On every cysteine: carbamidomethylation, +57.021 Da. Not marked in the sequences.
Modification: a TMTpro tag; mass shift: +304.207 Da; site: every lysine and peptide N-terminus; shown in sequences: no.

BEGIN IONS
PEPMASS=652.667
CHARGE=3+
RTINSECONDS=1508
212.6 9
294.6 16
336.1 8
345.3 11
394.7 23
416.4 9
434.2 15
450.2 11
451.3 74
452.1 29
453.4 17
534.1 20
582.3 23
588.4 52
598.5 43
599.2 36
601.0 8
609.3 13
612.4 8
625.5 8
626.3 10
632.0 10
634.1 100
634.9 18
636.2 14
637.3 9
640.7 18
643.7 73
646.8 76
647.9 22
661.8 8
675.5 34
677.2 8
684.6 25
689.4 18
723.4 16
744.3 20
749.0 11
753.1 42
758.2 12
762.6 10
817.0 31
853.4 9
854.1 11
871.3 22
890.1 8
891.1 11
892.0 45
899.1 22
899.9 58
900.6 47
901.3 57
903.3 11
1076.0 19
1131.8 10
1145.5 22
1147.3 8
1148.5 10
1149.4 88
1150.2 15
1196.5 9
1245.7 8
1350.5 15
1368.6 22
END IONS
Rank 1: HNSYTCEATHK, 0.99
PTMs: only the fixed ones
Molecular formula: C71[13C]14H132N20[15N]4O26S
Matched intensity: 40%
Bond coverage: 6 of 10
Neutral mass: 1954.979 Da
Labelled peaks:
451.3  y1
588.4  y2
294.6  y2^2
689.4  y3
345.3  y3^2
758.2  y10^2
534.1  b6^2
1196.5  b7
599.2  b7^2
634.1  b8^2
1368.6  b9
684.6  b9^2
753.1  b10^2
434.2  y1-NH3
336.1  y3-H2O^2
749.0  y10-H2O^2
626.3  b3-NH3
1350.5  b9-H2O
744.3  b10-H2O^2
646.8  p-H2O^3
452.1  y1 iso1

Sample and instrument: Sample: Homo sapiens. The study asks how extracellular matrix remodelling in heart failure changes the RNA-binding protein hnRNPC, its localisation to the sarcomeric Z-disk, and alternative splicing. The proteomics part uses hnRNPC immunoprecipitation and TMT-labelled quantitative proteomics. Digestion was done with trypsin. The measurements used Orbitrap Fusion Lumos as the mass spectrometer and CID for fragmentation. Fragment tolerance: 0.5 m/z.